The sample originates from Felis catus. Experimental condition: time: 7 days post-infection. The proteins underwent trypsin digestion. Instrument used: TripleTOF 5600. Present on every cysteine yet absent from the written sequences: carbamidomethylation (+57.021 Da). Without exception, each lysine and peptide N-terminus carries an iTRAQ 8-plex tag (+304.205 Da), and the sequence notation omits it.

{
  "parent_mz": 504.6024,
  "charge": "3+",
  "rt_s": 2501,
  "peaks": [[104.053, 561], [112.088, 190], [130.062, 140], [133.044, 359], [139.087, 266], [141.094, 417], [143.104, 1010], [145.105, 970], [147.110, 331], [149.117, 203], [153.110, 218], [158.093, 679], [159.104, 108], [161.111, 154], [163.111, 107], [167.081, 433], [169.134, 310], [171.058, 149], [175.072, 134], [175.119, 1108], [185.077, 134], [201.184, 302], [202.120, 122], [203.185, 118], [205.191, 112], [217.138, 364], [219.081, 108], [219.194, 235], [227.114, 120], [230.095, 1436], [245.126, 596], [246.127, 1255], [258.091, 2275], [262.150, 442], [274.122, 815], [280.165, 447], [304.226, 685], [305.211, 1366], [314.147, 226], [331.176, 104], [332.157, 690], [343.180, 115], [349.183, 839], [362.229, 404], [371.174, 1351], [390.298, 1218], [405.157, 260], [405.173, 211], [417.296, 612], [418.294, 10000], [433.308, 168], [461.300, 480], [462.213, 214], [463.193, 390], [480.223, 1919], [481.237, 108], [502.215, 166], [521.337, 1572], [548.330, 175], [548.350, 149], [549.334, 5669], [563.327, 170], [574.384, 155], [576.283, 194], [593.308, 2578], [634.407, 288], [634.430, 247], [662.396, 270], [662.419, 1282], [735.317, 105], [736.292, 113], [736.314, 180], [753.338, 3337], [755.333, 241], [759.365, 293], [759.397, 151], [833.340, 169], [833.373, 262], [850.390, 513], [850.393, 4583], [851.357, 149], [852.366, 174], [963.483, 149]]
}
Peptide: LMLPCLMSSR
Est. probability: 99%
Modified residues: only the fixed ones; Molecular formula: C57[13C]7H114N17[15N]O17S3; Bond coverage: 9 of 9; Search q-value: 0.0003; Protein: Methanethiol oxidase (SELENBP1, A0ABI7Z859); Protein positions: 103-112; Neutral mass: 1510.785 Da
Peak identities:
104.053,imm(M)
112.088,imm(R-NH3)
133.044,imm(C(cam))
158.093,y1-NH3
175.072,internal SS
175.119,y1
219.081,internal MS
230.095,internal PC-CO
245.126,y2-NH3
246.127,internal CL-CO
258.091,internal PC
262.150,y2
274.122,internal CL
305.211,tag ion
331.176,y3-H2O
332.157,y3-NH3
349.183,y3
371.174,internal LPC
390.298,a1
418.294,b1
462.213,y4-H2O
463.193,y4-NH3
480.223,y4
502.215,internal MLPC
521.337,a2
549.334,b2
576.283,y5-NH3
593.308,y5
634.430,a3
662.419,b3
736.314,y6-NH3
753.338,y6
833.373,y7-NH3
850.390,y7
963.483,y8